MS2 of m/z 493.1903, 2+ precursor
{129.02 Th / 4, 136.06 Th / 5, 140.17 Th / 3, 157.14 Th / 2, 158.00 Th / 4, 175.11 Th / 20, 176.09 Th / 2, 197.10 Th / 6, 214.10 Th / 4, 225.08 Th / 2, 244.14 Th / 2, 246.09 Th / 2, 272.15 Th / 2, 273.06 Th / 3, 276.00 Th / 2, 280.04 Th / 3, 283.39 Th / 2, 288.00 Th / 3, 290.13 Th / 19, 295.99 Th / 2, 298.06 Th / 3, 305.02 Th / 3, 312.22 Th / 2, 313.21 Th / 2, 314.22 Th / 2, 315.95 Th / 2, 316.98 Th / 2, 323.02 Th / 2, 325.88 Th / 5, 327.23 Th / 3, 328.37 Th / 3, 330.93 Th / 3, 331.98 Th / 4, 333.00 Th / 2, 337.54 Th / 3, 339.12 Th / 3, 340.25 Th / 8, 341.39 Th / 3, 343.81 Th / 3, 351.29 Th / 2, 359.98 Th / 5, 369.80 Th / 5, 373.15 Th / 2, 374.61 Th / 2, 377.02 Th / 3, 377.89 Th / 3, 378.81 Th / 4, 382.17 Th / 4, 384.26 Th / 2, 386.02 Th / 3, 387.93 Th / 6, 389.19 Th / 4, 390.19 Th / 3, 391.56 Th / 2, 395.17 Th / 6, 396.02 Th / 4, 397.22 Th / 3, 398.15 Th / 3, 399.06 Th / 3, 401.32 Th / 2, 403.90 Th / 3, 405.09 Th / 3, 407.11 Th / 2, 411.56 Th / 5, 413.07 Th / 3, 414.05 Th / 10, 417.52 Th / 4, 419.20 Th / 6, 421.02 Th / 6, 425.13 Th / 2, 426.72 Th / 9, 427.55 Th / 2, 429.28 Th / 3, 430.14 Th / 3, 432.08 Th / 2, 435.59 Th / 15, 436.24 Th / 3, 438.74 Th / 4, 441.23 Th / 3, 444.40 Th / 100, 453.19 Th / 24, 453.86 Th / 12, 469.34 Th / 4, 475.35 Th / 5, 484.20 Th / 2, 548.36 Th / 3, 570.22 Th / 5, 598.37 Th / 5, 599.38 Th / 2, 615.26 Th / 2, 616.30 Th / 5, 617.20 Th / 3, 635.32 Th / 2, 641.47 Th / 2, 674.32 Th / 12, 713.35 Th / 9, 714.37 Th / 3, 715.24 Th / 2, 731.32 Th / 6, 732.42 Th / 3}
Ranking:
* GRGS[Phospho]EEDR	99%
Modified residues: phosphorylation on S4
Calculated mass: 984.3662 Da
Precursor mass error: -0.2 ppm
Cleavages seen: 4 of 7
From protein: Secretogranin-1 (Chgb, P16014)
Species: Mus musculus
Order not fixed by the main ion series: G1-R2, G3-E5
Fragment assignments: 175.11 y1; 290.13 y2; 419.20 y3; 214.10 b2; 674.32 y6-98; 197.10 b2-17; 340.25 b4-98; 469.34 b5-98; 598.37 b6-98; 713.35 b7-98; 444.40 prec-98^2; 599.38 b6-98 13C; 714.37 b7-98 13C

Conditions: Derived from Mus musculus. Acquisition was done on Orbitrap Fusion Lumos. Fragment tolerance: 0.5 m/z.